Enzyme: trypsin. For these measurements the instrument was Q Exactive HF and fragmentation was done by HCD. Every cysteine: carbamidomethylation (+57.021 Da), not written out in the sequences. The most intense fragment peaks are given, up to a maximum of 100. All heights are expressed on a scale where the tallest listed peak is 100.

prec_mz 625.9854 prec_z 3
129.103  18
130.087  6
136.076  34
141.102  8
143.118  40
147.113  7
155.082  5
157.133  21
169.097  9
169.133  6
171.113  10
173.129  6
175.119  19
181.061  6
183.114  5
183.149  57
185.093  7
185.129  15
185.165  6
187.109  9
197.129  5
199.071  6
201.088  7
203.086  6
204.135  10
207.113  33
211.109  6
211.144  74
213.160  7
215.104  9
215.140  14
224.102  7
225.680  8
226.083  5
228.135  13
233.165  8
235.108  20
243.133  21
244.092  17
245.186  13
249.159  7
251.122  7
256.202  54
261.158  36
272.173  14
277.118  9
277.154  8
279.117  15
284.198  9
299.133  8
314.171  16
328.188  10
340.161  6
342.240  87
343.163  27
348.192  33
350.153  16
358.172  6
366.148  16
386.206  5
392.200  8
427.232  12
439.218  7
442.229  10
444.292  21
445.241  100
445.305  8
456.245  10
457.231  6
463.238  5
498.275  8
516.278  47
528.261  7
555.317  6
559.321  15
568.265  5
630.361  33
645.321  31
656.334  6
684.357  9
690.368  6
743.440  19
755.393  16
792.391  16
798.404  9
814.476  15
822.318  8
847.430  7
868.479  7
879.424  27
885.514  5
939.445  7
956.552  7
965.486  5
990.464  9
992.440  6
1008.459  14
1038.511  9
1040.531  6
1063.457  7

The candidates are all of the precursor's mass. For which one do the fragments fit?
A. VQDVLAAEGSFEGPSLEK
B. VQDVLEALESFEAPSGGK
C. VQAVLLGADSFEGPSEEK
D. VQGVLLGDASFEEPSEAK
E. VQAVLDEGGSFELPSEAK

Answer: B

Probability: 99%
Fragment annotation: y1-H2O at 129.103 | y1-NH3 at 130.087 | y1 at 147.113 | y2-NH3 at 187.109 | y2 at 204.135 | b2-NH3 at 211.109 | b2 at 228.135 | y3 at 261.158 | internal-PSGG at 299.133 | internal-LEA at 314.171 | internal-DVL at 328.188 | b3 at 343.163 | y4 at 348.192 | y5-H2O at 427.232 | b4 at 442.229 | y5 at 445.241 | internal-QDVL at 456.245 | internal-DVLE at 457.231 | y6 at 516.278 | b5 at 555.317 | y7 at 645.321 | b6 at 684.357 | b7 at 755.393 | y8 at 792.391 | b8 at 868.479 | y9 at 879.424 | y10-H2O at 990.464 | y10 at 1008.459